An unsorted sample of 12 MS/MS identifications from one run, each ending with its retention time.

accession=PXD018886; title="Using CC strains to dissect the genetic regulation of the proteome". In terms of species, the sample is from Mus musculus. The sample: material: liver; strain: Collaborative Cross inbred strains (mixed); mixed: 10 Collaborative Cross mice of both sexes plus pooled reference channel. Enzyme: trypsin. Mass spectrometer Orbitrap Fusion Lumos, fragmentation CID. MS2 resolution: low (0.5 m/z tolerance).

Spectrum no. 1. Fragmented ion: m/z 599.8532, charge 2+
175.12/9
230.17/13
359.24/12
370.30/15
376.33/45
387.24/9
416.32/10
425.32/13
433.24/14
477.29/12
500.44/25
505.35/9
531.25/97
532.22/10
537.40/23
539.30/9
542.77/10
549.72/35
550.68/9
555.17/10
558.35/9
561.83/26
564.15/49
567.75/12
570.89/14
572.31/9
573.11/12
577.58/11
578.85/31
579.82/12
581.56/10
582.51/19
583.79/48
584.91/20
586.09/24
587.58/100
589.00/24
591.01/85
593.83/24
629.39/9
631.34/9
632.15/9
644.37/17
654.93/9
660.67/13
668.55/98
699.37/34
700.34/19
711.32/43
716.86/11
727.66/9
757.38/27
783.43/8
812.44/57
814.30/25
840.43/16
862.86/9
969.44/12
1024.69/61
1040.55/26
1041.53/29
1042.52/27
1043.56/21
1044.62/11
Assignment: [TMT6plex]-GEDILGPLR (confident)
Ions assigned:
| m/z | ion |
|---|---|
| 175.12 | y1 |
| 555.17 | y5 |
| 668.55 | y6 |
| 783.43 | y7 |
| 416.32 | b2 |
| 531.25 | b3 |
| 644.37 | b4 |
| 757.38 | b5 |
| 814.30 | b6 |
| 1024.69 | b8 |
| 591.01 | precursor-H2O^2+ |
| 532.22 | b3 isotope |
Elution time: 39.4 minutes

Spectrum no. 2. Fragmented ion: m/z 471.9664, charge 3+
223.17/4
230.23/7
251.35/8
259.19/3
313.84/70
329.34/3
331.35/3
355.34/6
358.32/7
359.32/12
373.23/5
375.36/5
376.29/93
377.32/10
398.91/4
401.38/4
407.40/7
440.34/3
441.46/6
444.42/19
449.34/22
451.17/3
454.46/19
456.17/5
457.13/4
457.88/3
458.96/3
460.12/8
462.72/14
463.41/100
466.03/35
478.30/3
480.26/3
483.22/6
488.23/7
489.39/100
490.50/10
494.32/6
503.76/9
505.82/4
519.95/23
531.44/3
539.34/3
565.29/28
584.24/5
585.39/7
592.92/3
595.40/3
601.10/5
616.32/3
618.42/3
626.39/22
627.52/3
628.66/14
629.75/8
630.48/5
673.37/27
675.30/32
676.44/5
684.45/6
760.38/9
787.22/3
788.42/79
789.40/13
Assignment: [TMT6plex]-TISSGIHLK[TMT6plex] (confident)
Ions assigned:
| m/z | ion |
|---|---|
| 376.29 | y1 |
| 489.39 | y2 |
| 626.39 | y3 |
| 313.84 | y3^2+ |
| 398.91 | y5^2+ |
| 444.42 | b2 |
| 618.42 | b4 |
| 675.30 | b5 |
| 788.42 | b6 |
| 463.41 | b7^2+ |
| 519.95 | b8^2+ |
| 359.32 | y1-NH3 |
| 454.46 | b7-H2O^2+ |
| 466.03 | precursor-H2O^3+ |
| 377.32 | y1 isotope |
| 490.50 | y2 isotope |
| 627.52 | y3 isotope |
| 676.44 | b5 isotope |
| 789.40 | b6 isotope |
Elution time: 28.7 minutes

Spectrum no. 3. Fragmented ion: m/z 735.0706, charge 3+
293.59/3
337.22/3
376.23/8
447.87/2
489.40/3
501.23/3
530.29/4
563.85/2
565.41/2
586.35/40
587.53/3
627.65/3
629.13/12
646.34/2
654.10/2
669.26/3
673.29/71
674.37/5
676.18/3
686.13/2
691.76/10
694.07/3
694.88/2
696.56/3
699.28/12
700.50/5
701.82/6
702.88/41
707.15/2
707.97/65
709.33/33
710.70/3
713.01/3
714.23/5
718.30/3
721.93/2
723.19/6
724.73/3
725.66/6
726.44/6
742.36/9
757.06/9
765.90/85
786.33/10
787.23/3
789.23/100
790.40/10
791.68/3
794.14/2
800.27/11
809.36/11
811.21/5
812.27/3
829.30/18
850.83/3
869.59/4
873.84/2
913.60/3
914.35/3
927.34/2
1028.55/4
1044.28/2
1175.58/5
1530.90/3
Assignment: [TMT6plex]-SGNMGIPGTMNQISPLK[TMT6plex] (confident)
Ions assigned:
| m/z | ion |
|---|---|
| 376.23 | y1 |
| 489.40 | y2 |
| 586.35 | y3 |
| 293.59 | y3^2+ |
| 673.29 | y4 |
| 337.22 | y4^2+ |
| 786.33 | y5 |
| 1028.55 | y7 |
| 707.97 | y11^2+ |
| 676.18 | b5 |
| 789.23 | b6 |
| 1044.28 | b9 |
| 1175.58 | b10 |
| 709.33 | b12^2+ |
| 765.90 | b13^2+ |
| 809.36 | b14^2+ |
| 757.06 | b13-H2O^2+ |
| 800.27 | b14-H2O^2+ |
| 699.28 | y11-NH3^2+ or y11-H2O^2+ |
| 587.53 | y3 isotope |
| 674.37 | y4 isotope |
| 787.23 | y5 isotope |
| 790.40 | b6 isotope |
Elution time: 82.9 minutes

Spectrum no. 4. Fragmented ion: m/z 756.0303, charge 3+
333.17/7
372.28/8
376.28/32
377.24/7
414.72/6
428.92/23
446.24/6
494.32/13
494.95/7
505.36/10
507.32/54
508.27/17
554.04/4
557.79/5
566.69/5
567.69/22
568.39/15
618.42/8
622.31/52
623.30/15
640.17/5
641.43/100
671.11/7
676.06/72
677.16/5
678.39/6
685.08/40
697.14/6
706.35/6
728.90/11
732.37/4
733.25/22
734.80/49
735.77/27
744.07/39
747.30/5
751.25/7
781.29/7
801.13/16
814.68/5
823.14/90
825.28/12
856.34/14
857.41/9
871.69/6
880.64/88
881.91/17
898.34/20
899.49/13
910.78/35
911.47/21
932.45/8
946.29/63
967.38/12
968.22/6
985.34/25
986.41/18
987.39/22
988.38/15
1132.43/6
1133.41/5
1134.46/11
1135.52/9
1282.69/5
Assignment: [TMT6plex]-HDFNIMFM[Oxidation]SFEDMK[TMT6plex] (confident)
Ions assigned:
| m/z | ion |
|---|---|
| 376.28 | y1 |
| 507.32 | y2 |
| 622.31 | y3 |
| 751.25 | y4 |
| 898.34 | y5 |
| 985.34 | y6 |
| 1132.43 | y7 |
| 566.69 | y7^2+ |
| 640.17 | y8^2+ |
| 372.28 | b4^2+ |
| 856.34 | b5 |
| 428.92 | b5^2+ |
| 987.39 | b6 |
| 494.32 | b6^2+ |
| 1134.46 | b7 |
| 567.69 | b7^2+ |
| 641.43 | b8^2+ |
| 685.08 | b9^2+ |
| 823.14 | b11^2+ |
| 880.64 | b12^2+ |
| 946.29 | b13^2+ |
| 733.25 | y4-H2O |
| 967.38 | y6-H2O |
| 557.79 | y7-H2O^2+ |
| 377.24 | y1 isotope |
| 508.27 | y2 isotope |
| 623.30 | y3 isotope |
| 857.41 | b5 isotope |
| 899.49 | y5 isotope |
| 968.22 | y6-H2O isotope |
| 986.41 | y6 isotope |
| 988.38 | b6 isotope |
| 1135.52 | b7 isotope |
Elution time: 112.7 minutes

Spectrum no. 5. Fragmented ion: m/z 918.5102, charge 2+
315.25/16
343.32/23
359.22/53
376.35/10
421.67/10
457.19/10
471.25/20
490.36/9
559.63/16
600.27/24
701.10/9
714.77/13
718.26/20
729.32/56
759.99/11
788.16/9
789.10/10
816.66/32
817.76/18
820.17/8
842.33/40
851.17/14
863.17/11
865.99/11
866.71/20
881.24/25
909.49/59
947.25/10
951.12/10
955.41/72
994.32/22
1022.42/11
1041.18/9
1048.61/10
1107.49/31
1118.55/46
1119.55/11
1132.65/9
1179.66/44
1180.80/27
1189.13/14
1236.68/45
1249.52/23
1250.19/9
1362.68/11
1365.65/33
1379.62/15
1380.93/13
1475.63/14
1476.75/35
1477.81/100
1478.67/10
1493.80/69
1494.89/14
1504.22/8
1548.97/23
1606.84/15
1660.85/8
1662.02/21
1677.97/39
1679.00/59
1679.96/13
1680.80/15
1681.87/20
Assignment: [TMT6plex]-IQEEILYMLDALR (confident)
Ions assigned:
| m/z | ion |
|---|---|
| 359.22 | y3 |
| 718.26 | y6 |
| 881.24 | y7 |
| 994.32 | y8 |
| 1107.49 | y9 |
| 1236.68 | y10 |
| 1365.65 | y11 |
| 1493.80 | y12 |
| 343.32 | b1 |
| 471.25 | b2 |
| 600.27 | b3 |
| 729.32 | b4 |
| 842.33 | b5 |
| 955.41 | b6 |
| 1118.55 | b7 |
| 1249.52 | b8 |
| 1362.68 | b9 |
| 1477.81 | b10 |
| 1548.97 | b11 |
| 1662.02 | b12 |
| 457.19 | y4-NH3 |
| 1475.63 | y12-H2O |
| 315.25 | a1 |
| 909.49 | precursor-H2O^2+ |
| 1119.55 | b7 isotope |
| 1478.67 | b10 isotope |
| 1494.89 | y12 isotope |
Elution time: 144.8 minutes

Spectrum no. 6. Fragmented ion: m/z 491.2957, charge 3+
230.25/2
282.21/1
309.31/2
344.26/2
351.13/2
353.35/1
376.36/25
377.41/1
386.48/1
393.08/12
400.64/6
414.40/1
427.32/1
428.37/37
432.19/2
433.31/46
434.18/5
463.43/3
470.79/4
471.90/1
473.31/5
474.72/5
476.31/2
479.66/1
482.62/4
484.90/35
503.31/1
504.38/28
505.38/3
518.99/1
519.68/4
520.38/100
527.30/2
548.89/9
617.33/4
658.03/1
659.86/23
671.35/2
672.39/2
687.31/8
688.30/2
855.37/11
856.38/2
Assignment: [TMT6plex]-SPIC[Carbamidomethyl]PALAGK[TMT6plex] (confident)
Ions assigned:
| m/z | ion |
|---|---|
| 376.36 | y1 |
| 433.31 | y2 |
| 504.38 | y3 |
| 617.33 | y4 |
| 473.31 | y7^2+ |
| 687.31 | b4 |
| 855.37 | b6 |
| 428.37 | b6^2+ |
| 484.90 | b7^2+ |
| 520.38 | b8^2+ |
| 548.89 | b9^2+ |
| 393.08 | b5^2+ or y6^2+ |
| 377.41 | y1 isotope |
| 434.18 | y2 isotope |
| 505.38 | y3 isotope |
| 856.38 | b6 isotope |
Elution time: 35.8 minutes

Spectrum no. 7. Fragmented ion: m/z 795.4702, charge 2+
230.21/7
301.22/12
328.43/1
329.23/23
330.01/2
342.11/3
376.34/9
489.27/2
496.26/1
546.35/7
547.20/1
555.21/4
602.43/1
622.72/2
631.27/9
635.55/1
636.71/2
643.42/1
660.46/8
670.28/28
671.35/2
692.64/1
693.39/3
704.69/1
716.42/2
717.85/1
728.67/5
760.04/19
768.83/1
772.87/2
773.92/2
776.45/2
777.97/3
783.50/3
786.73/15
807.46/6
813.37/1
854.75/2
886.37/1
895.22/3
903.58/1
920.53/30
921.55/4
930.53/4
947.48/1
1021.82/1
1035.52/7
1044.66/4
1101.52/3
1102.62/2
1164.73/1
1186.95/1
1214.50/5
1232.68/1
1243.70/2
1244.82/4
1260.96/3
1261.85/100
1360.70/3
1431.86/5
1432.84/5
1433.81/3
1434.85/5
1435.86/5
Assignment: [TMT6plex]-VPEDLFNGLK[TMT6plex] (confident)
Ions assigned:
| m/z | ion |
|---|---|
| 376.34 | y1 |
| 546.35 | y3 |
| 660.46 | y4 |
| 807.46 | y5 |
| 920.53 | y6 |
| 1035.52 | y7 |
| 1261.85 | y9 |
| 631.27 | y9^2+ |
| 329.23 | b1 |
| 555.21 | b3 |
| 670.28 | b4 |
| 783.50 | b5 |
| 930.53 | b6 |
| 1044.66 | b7 |
| 1101.52 | b8 |
| 1214.50 | b9 |
| 1243.70 | y9-H2O |
| 301.22 | a1 |
| 786.73 | precursor-H2O^2+ |
| 547.20 | y3 isotope |
| 671.35 | b4 isotope |
| 921.55 | y6 isotope |
| 1102.62 | b8 isotope |
Elution time: 102.4 minutes

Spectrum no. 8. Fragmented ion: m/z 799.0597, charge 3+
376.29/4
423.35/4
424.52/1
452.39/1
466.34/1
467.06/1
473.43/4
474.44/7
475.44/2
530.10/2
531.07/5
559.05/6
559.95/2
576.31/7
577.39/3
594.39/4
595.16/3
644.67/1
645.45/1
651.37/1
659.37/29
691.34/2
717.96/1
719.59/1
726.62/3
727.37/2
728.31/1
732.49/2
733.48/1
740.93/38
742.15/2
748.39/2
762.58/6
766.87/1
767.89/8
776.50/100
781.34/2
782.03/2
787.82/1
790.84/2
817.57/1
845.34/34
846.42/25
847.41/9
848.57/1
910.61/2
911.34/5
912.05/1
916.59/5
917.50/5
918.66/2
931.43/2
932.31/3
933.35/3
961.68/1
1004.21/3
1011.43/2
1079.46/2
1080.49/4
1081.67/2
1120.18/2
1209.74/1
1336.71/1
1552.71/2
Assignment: [TMT6plex]-C[Carbamidomethyl]PC[Carbamidomethyl]FHQGAEYAPGDTVK[TMT6plex] (confident)
Ions assigned:
| m/z | ion |
|---|---|
| 376.29 | y1 |
| 576.31 | y3 |
| 845.34 | y6 |
| 423.35 | y6^2+ |
| 916.59 | y7 |
| 1079.46 | y8 |
| 1336.71 | y11 |
| 931.43 | b5 |
| 594.39 | b8^2+ |
| 910.61 | b14^2+ |
| 577.39 | y3 isotope |
Elution time: 24.8 minutes

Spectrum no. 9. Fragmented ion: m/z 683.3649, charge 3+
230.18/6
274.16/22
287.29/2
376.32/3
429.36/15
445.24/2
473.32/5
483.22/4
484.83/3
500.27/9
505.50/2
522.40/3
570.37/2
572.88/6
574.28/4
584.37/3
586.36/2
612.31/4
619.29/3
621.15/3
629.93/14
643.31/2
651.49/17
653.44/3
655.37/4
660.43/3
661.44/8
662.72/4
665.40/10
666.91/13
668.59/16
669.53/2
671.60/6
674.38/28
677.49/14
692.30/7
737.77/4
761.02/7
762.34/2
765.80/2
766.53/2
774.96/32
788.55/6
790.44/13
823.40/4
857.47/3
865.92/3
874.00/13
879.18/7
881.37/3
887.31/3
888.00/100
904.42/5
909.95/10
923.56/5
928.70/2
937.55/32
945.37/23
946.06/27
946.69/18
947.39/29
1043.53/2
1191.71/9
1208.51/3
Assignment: [TMT6plex]-GWTSENTGEK[TMT6plex]PEVR (confident)
Ions assigned:
| m/z | ion |
|---|---|
| 274.16 | y2 |
| 500.27 | y4 |
| 857.47 | y5 |
| 429.36 | y5^2+ |
| 1043.53 | y7 |
| 522.40 | y7^2+ |
| 572.88 | y8^2+ |
| 629.93 | y9^2+ |
| 788.55 | y12^2+ |
| 287.29 | b1 |
| 473.32 | b2 |
| 574.28 | b3 |
| 661.44 | b4 |
| 790.44 | b5 |
| 904.42 | b6 |
| 1191.71 | b9 |
| 774.96 | b10^2+ |
| 823.40 | b11^2+ |
| 888.00 | b12^2+ |
| 937.55 | b13^2+ |
| 483.22 | y4-NH3 |
| 643.31 | b4-H2O |
| 677.49 | precursor-H2O^3+ |
Elution time: 17.8 minutes

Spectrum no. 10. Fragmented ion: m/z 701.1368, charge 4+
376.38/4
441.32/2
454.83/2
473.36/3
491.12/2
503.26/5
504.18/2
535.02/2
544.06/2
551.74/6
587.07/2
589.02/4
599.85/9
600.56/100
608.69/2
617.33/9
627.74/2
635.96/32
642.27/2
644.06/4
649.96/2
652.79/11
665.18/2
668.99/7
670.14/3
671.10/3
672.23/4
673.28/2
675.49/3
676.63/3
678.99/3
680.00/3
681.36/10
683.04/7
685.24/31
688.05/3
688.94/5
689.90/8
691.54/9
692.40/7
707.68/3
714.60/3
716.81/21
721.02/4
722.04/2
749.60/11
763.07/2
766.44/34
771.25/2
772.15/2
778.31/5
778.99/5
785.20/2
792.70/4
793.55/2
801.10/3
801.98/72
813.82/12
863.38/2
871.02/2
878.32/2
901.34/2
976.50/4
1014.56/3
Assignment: [TMT6plex]-SSGGSGSGGLAEGAGAVAPPPPPPQIK[TMT6plex] (confident)
Ions assigned:
| m/z | ion |
|---|---|
| 714.60 | y4 |
| 635.96 | y10^2+ |
| 813.82 | y15^2+ |
| 976.50 | b10 |
| 652.79 | b14^2+ |
| 681.36 | b15^2+ |
| 716.81 | b16^2+ |
| 766.44 | b17^2+ |
| 801.98 | b18^2+ |
| 600.56 | y9^2+ or y3-NH3 |
| 617.33 | b13^2+ or y3 |
| 749.60 | y13^2+ or b7 |
Elution time: 60.0 minutes

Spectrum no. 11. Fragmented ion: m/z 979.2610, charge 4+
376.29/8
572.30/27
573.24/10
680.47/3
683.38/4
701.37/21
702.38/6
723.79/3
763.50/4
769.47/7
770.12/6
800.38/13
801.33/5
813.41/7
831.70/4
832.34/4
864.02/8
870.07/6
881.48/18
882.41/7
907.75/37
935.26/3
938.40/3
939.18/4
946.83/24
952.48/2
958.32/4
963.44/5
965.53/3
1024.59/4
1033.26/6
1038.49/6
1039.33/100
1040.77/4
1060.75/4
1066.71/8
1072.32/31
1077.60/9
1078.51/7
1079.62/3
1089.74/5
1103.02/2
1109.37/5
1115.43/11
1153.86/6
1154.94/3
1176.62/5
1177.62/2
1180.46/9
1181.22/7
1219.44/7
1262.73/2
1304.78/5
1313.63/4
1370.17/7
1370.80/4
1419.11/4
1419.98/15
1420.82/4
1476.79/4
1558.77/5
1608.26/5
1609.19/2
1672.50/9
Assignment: [TMT6plex]-K[TMT6plex]PTTDEGTASSEVNATEEMSTLVNYVEPVK[TMT6plex] (confident)
Ions assigned:
| m/z | ion |
|---|---|
| 376.29 | y1 |
| 572.30 | y3 |
| 701.37 | y4 |
| 800.38 | y5 |
| 963.44 | y6 |
| 1077.60 | y7 |
| 1176.62 | y8 |
| 680.47 | b9^2+ |
| 723.79 | b10^2+ |
| 881.48 | b13^2+ |
| 938.40 | b14^2+ |
| 1024.59 | b16^2+ |
| 1262.73 | b20^2+ |
| 1419.11 | b23^2+ |
| 683.38 | y4-H2O |
| 573.24 | y3 isotope |
| 702.38 | y4 isotope |
| 801.33 | y5 isotope |
| 1078.51 | y7 isotope |
| 1177.62 | y8 isotope |
Elution time: 115.7 minutes

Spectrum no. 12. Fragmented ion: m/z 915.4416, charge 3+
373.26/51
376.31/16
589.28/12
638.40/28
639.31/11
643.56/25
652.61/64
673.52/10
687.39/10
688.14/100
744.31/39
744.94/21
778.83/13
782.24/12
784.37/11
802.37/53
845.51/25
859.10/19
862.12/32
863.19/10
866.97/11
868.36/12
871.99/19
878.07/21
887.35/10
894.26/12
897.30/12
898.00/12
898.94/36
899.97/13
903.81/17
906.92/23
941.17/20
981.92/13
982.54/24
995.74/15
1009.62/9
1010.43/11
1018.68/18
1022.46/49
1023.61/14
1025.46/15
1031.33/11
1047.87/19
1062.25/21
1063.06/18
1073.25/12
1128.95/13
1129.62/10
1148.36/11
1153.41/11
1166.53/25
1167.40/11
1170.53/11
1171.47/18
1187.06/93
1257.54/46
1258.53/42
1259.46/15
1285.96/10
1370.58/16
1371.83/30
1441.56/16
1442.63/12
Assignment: [TMT6plex]-LFVGGGFDGSHAISC[Carbamidomethyl]VEMYDPTR (confident)
Ions assigned:
| m/z | ion |
|---|---|
| 373.26 | y3 |
| 782.24 | y6 |
| 1010.43 | y8 |
| 1170.53 | y9 |
| 1257.54 | y10 |
| 1370.58 | y11 |
| 1441.56 | y12 |
| 862.12 | y15^2+ |
| 589.28 | b3 |
| 1022.46 | b8 |
| 1166.53 | b10 |
| 652.61 | b11^2+ |
| 688.14 | b12^2+ |
| 744.31 | b13^2+ |
| 868.36 | b15^2+ |
| 981.92 | b17^2+ |
| 1047.87 | b18^2+ |
| 1128.95 | b19^2+ |
| 1285.96 | b22^2+ |
| 894.26 | y7-NH3 |
| 1153.41 | y9-NH3 |
| 643.56 | b11-H2O^2+ |
| 859.10 | b15-H2O^2+ |
| 1023.61 | b8 isotope |
| 1167.40 | b10 isotope |
| 1258.53 | y10 isotope |
| 1442.63 | y12 isotope |
Elution time: 108.4 minutes